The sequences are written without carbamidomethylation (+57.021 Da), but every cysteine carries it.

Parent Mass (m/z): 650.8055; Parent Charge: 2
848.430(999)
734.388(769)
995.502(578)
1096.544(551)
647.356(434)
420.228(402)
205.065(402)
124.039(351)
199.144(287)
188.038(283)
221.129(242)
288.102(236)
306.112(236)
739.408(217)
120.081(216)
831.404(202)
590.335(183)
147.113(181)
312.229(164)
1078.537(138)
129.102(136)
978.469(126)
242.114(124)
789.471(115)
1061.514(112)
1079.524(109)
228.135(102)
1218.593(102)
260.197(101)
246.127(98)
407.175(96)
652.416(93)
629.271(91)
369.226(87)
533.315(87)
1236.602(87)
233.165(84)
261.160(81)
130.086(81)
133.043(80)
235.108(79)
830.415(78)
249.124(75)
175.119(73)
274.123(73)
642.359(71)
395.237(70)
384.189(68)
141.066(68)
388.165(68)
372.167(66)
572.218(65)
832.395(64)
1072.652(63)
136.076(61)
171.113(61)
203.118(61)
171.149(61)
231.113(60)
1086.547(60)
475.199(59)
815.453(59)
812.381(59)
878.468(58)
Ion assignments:
147.11: y1
260.20: y2
420.23: y3
533.32: y4
590.34: y5
647.36: y6
734.39: y7
848.43: y8
995.50: y9
1096.54: y10
205.07: b2
306.11: b3
129.10: y1-H2O
130.09: y1-NH3
830.42: y8-H2O
831.40: y8-NH3
978.47: y9-NH3
1078.54: y10-H2O
1079.52: y10-NH3
141.07: b2-CH4SO
242.11: b3-CH4SO
288.10: b3-H2O
171.11: int GL
221.13: int TF-CO
228.14: int GGL
231.11: int TF-H2O
246.13: int LC-CO
249.12: int TF
274.12: int LC
388.17: int GGLC
120.08: immonium F
133.04: immonium C(cam)
Proposed peptide: GM[Oxidation]TFNSGGLCIK
Conf.: very strong
Mods: oxidation on M2 | Chemical formula: C54H89N15O18S2 | Share of listed intensity explained: 69% | Cleavages seen: 10 of 11 | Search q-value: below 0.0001 | Precursor neutral mass: 1299.596 Da | Residues whose order the peaks leave open: G1-M2

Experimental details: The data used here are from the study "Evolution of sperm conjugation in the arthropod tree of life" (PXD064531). Digested with trypsin. Recorded on Orbitrap Fusion Lumos.